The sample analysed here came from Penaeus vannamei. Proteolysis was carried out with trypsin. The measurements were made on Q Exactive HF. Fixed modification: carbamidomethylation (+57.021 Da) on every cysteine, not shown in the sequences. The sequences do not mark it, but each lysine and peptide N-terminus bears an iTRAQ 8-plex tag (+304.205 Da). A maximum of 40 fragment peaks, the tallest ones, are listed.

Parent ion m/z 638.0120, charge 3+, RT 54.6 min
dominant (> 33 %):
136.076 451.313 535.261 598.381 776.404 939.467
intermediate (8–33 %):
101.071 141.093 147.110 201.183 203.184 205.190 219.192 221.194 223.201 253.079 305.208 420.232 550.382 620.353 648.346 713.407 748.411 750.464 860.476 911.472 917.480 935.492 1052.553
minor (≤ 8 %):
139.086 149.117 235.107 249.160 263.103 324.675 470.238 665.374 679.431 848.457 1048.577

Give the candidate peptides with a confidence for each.
DDLQYLFDFK
P(correct): 0.99

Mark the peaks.
451.313,y(1)
598.381,y(2)
713.407,y(3)
860.476,y(4)
420.232,b(1)
535.261,b(2)
648.346,b(3)
776.404,b(4)
939.467,b(5)
1052.553,b(6)
620.353,a(3)
748.411,a(4)
911.472,a(5)
101.071,immonium Q
136.076,immonium Y
305.208,intact tag

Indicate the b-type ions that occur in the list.
b1, b2, b3, b4, b5 and b6.